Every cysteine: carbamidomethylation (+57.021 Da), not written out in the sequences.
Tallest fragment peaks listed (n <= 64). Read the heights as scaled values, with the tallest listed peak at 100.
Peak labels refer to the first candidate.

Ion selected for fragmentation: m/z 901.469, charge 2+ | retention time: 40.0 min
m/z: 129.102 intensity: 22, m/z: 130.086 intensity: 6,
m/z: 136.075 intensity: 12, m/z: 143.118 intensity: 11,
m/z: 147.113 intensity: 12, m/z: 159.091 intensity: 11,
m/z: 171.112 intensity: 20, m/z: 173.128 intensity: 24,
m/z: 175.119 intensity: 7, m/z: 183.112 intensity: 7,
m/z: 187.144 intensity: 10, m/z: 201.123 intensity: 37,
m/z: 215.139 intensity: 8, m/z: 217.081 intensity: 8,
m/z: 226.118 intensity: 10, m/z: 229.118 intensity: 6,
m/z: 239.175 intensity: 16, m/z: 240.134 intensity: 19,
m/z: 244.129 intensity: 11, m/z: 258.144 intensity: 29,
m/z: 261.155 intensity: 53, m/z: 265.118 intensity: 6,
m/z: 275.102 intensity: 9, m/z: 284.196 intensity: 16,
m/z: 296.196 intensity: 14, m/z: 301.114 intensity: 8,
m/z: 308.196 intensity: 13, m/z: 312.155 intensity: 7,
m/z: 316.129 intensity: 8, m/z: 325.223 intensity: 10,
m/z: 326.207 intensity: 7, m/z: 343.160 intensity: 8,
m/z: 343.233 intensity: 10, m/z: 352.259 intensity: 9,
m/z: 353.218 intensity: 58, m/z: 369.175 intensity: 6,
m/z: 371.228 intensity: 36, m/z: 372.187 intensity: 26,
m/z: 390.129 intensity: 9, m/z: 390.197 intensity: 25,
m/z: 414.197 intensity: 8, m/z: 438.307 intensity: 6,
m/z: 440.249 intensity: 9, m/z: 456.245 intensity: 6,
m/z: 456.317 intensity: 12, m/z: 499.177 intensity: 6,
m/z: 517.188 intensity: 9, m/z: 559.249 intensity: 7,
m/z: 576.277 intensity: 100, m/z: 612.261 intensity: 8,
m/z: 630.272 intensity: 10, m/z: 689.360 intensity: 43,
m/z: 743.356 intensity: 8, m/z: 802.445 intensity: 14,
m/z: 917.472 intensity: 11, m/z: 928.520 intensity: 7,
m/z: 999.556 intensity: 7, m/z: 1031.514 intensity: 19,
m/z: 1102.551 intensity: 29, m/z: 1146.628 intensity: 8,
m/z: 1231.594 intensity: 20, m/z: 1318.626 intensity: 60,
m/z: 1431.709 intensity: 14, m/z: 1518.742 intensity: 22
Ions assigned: 147.11 is y1 +K | 261.16 is y2 +N | 390.20 is y3 +E | 576.28 is y4 +W | 689.36 is y5 +I | 802.45 is y6 +I | 917.47 is y7 +D | 1031.51 is y8 +N | 1102.55 is y9 +A | 1231.59 is y10 +E | 1318.63 is y11 +S | 1431.71 is y12 +L | 1518.74 is y13 +S | 171.11 is b2 +LG | 284.20 is b3 +I | 371.23 is b4 +S | 129.10 is y1-H2O | 130.09 is y1-NH3 | 244.13 is y2-NH3 | 372.19 is y3-H2O | 559.25 is y4-NH3 | 353.22 is b4-H2O | 143.12 is a2 | 343.23 is a4 | 173.13 is int(IS-CO) | 183.11 is int(IS-H2O) | 201.12 is int(IS) | 217.08 is int(SE) | 229.12 is int(DI) | 240.13 is int(GIS-H2O) | 258.14 is int(GIS) | 301.11 is int(AND) | 316.13 is int(WE) | 343.16 is int(NDI) | 414.20 is int(ANDI) | 456.25 is int(NDII) | 159.09 is imm W
Shortlist: {"LGISLSEANDIIWENK": "almost certain, 99%"}
Calculated monoisotopic mass: 1800.9258 Da
Share of listed intensity explained: 77%
Cleavages seen: 14 of 15
Protein: IMP dehydrogenase (Cthe_0681, A3DD87)
Protein positions: 178-193
Taxon: Acetivibrio thermocellus

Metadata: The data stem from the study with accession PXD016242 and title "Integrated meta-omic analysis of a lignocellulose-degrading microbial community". Sample conditions: organism: SEM1b microbial consortium (Ruminiclostridium thermocellum, Coprothermobacter proteolyticus, Methanothermobacter thermautotrophicus and others); material: cells from culture; medium: spruce cellulose medium; time: 18 h. Enzyme used for proteolysis: trypsin. Run on Q Exactive, fragmented with HCD.